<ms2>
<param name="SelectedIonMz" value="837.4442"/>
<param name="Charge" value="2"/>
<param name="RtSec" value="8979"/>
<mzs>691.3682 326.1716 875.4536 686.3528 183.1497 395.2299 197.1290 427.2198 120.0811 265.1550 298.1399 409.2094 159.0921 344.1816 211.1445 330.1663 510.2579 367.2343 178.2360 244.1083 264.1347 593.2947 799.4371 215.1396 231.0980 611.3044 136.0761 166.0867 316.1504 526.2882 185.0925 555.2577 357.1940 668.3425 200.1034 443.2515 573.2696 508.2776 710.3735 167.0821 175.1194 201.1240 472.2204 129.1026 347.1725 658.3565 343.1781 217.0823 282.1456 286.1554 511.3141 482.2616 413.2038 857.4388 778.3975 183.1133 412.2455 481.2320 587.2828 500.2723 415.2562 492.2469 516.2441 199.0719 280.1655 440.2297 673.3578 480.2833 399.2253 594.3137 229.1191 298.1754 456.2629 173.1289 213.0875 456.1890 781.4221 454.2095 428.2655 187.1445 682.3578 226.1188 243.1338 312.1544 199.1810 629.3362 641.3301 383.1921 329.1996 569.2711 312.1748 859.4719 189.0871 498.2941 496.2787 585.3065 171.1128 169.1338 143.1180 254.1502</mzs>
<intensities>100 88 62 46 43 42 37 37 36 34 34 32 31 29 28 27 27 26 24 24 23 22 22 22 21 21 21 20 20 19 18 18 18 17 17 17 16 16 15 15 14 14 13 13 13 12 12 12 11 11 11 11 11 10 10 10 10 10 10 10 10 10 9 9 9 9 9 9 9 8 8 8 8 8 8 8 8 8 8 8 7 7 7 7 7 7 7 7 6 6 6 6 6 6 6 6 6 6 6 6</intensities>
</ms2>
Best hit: ITEVWGIPSPIDTVF
Posterior probability: 99%
Modified residues: none | Formula: C80H120N16O23 | Monoisotopic mass: 1672.8712 Da | Error: +1.6 ppm | Explained intensity: 59% | Cleavages seen: 12 of 14 | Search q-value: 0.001 | Residues the ladder does not order: I1-T2, D12-T13
Fragment ions:
166.09  y1
265.16  y2
481.23  y4
594.31  y5
691.37  y6
778.40  y7
875.45  y8
215.14  b2
344.18  b3
443.25  b4
629.34  b5
686.35  b6
799.44  b7
673.36  y6-H2O
857.44  y8-H2O
197.13  b2-H2O
326.17  b3-H2O
668.34  b6-H2O
781.42  b7-H2O
187.14  a2
415.26  a4
658.36  a6
264.13  PSP-H2O internal
280.17  IPS-H2O internal
282.15  PSP internal
298.14  DTV-H2O internal
298.18  IPS internal
312.15  TEV-H2O internal
316.15  DTV internal
330.17  TEV internal
343.18  VWG internal
357.19  WGI internal
395.23  IPSP internal
413.20  SPID internal
427.22  PIDT internal
456.26  VWGI internal
472.22  EVWG internal
510.26  PSPID internal
516.24  TEVW internal
526.29  PIDTV internal
611.30  PSPIDT internal
120.08  immonium F
159.09  immonium W

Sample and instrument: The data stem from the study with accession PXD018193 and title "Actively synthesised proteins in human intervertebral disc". The sample derives from Homo sapiens. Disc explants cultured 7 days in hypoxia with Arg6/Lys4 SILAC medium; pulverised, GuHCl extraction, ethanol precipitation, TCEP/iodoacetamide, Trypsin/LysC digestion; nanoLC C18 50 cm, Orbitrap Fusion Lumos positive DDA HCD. Experimental condition: material: nucleus pulposus; treatment: ex vivo explant culture with heavy arginine and lysine in hypoxia (1% oxygen); time: 7 days; medium: arginine- and lysine-free alpha-MEM with 10% dialysed FBS, Arg6 and Lys4. The digesting enzyme was trypsin. Data were collected with HCD fragmentation on Orbitrap Fusion Lumos.